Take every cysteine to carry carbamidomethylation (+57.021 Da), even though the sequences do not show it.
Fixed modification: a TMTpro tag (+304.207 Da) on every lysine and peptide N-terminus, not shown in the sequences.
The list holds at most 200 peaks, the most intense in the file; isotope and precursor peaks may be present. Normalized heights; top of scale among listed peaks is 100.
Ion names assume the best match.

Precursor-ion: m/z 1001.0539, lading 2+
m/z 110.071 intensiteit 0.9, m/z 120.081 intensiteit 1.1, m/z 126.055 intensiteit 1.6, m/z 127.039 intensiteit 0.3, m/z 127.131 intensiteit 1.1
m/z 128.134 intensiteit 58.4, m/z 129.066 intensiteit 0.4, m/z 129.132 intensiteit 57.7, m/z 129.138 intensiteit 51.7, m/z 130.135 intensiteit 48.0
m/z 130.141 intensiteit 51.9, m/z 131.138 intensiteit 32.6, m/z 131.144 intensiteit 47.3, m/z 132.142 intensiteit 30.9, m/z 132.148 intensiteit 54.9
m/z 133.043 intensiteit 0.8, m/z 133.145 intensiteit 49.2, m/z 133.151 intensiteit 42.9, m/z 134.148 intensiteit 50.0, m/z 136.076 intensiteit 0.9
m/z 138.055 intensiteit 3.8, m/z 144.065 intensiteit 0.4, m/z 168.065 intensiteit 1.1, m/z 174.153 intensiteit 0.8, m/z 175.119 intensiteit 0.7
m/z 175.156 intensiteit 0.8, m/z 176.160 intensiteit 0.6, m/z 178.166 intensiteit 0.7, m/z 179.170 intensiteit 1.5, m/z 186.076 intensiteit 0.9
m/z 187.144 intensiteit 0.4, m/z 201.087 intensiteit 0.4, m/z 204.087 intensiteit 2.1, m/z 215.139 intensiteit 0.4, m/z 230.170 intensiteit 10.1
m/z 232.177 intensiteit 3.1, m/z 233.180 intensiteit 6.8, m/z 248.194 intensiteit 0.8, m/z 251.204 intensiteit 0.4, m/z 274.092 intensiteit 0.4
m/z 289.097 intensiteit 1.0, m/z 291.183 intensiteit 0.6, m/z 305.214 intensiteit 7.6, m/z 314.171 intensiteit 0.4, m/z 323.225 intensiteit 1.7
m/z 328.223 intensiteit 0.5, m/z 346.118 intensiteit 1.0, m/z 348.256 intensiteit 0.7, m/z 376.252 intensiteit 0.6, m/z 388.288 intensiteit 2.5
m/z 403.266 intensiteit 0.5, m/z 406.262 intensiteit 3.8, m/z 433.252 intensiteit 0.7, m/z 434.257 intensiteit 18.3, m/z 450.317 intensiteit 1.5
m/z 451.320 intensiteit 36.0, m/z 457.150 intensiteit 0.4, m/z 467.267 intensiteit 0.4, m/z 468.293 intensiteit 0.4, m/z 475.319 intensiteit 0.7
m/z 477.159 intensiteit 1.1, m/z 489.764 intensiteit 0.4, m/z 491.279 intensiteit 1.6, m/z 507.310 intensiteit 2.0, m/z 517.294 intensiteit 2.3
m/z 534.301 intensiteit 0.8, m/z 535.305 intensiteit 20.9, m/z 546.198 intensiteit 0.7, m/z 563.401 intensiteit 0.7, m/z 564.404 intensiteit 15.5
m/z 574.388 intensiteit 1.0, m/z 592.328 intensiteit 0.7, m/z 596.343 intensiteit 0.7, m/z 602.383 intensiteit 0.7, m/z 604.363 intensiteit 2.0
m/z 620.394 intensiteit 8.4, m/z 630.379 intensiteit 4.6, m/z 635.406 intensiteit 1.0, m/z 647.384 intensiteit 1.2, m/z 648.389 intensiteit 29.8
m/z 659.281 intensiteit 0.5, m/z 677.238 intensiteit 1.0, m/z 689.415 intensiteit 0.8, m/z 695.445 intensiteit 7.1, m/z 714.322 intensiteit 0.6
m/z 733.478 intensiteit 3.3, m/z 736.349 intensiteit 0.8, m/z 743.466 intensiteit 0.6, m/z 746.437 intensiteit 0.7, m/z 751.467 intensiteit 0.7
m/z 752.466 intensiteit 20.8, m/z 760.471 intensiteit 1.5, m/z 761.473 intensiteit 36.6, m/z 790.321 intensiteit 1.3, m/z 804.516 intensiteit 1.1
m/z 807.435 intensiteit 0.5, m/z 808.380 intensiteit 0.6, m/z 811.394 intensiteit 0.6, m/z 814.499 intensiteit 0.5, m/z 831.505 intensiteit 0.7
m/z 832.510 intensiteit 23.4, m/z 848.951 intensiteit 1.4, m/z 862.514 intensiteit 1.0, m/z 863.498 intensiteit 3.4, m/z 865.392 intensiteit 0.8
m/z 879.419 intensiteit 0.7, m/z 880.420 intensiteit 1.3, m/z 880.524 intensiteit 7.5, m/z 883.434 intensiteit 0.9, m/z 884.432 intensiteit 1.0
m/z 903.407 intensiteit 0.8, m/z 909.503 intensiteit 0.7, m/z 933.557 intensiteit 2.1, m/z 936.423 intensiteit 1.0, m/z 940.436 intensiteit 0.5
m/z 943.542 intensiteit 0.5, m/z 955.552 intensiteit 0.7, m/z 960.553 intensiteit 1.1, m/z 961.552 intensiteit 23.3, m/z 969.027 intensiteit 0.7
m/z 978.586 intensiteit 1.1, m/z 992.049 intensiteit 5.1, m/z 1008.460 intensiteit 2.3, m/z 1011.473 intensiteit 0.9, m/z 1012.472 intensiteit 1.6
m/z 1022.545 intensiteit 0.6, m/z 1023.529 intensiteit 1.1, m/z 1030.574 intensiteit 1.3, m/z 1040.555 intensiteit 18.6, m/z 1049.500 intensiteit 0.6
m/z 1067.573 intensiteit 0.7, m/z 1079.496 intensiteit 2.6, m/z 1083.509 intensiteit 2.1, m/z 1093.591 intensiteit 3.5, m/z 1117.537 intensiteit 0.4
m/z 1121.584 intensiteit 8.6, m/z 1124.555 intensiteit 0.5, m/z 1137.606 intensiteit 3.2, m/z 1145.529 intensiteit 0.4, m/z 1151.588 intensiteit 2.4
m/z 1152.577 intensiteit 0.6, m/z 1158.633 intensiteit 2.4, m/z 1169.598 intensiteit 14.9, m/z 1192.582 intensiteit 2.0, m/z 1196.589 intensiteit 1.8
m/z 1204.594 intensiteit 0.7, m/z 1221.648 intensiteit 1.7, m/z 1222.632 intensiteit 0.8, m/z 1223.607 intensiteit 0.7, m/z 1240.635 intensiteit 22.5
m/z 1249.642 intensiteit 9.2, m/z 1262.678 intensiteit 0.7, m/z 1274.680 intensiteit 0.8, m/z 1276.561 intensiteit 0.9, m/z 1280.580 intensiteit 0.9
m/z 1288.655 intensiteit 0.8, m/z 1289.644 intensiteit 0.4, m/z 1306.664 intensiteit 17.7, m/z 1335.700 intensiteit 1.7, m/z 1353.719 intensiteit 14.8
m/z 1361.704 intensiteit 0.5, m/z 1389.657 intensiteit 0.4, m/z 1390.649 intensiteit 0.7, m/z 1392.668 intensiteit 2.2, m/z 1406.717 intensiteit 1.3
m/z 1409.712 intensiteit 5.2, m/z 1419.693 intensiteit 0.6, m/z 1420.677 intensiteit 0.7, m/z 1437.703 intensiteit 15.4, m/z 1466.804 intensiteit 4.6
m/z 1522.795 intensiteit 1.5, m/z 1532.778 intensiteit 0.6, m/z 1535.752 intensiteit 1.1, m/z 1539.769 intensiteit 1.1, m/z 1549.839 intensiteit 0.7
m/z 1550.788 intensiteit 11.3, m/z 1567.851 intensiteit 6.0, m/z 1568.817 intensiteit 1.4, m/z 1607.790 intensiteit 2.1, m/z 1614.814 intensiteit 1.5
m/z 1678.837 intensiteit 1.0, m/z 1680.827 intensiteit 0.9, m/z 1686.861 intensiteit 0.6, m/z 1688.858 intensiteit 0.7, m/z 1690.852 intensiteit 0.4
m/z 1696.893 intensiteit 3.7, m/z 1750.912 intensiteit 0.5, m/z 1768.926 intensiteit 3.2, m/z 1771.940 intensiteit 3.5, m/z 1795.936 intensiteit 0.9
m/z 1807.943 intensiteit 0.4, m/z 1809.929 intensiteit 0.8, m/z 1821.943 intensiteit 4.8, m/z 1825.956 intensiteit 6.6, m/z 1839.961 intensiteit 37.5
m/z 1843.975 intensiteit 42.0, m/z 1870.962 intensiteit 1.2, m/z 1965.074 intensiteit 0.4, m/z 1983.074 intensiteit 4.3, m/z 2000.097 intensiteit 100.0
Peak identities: y(1) (451.320), y(2) (564.404), y(3) (695.445), y(4) (752.466), y(5) (880.524), y(6) (1040.555), y(7) (1169.598), y(8) (1240.635), y(9) (1353.719), y(10) (1466.804), y(11) (1567.851), b(1) (434.257), b(2) (535.305), b(3) (648.389), b(4) (761.473), b(5) (832.510), b(6) (961.552), b(7) (1121.584), b(8) (1249.642), b(9) (1306.664), b(10) (1437.703), b(11) (1550.788), y(5)-NH3 (863.498), y(6)-NH3 (1023.529), y(7)-H2O (1151.588), y(7)-NH3 (1152.577), y(8)-H2O (1222.632), y(8)-NH3 (1223.607), y(9)-H2O (1335.700), y(11)-H2O (1549.839), b(2)-H2O (517.294), b(3)-H2O (630.379), b(4)-H2O (743.466), b(5)-H2O (814.499), b(6)-H2O (943.542), b(9)-H2O (1288.655), b(10)-H2O (1419.693), b(10)-NH3 (1420.677), b(11)-H2O (1532.778), a(1) (406.262), a(2) (507.310), a(3) (620.394), a(4) (733.478), a(5) (804.516), a(6) (933.557), a(7) (1093.591), a(8) (1221.648), a(10) (1409.712), a(11) (1522.795), precursor-H2O²⁺ (992.049), int. TI-CO (187.144), int. AE (201.087), int. TI (215.139), int. CQ (289.097), int. LAE (314.171), int. TIL (328.223), int. CQG (346.118), int. CQGM (477.159), imm. C(cam) (133.043), cleaved tag (305.214), tag reporter (127.131), tag reporter (128.134), tag reporter (129.132), tag reporter (129.138), tag reporter (130.135), tag reporter (130.141), tag reporter (131.138), tag reporter (131.144), tag reporter (132.142), tag reporter (132.148), tag reporter (133.145), tag reporter (133.151), tag reporter (134.148)
Best candidate: ETILAECQGMIK
Reliability: 99%
Mods: only the fixed ones
Elemental formula: C74[13C]14H151N17[15N]4O26S2
Calculated monoisotopic mass: 2000.0932 Da
Bonds covered: 11 of 11
Protein match: Cullin-5 (Cul5, Q9JJ31)

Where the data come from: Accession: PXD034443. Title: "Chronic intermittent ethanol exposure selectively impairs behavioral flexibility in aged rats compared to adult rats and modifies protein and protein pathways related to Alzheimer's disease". Sample organism: Rattus norvegicus. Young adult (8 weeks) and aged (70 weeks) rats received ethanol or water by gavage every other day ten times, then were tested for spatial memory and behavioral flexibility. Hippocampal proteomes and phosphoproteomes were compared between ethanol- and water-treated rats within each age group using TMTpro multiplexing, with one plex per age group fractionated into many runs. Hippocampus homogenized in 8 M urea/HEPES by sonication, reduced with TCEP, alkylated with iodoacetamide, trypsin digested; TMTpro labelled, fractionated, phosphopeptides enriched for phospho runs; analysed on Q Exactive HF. Sample details: material: hippocampus; time: aged (70 weeks old at start); tmt mix: ethanol gavage and water gavage rats; fraction: 1. Proteins were subjected to digestion with trypsin. MS instrument: Q Exactive HF.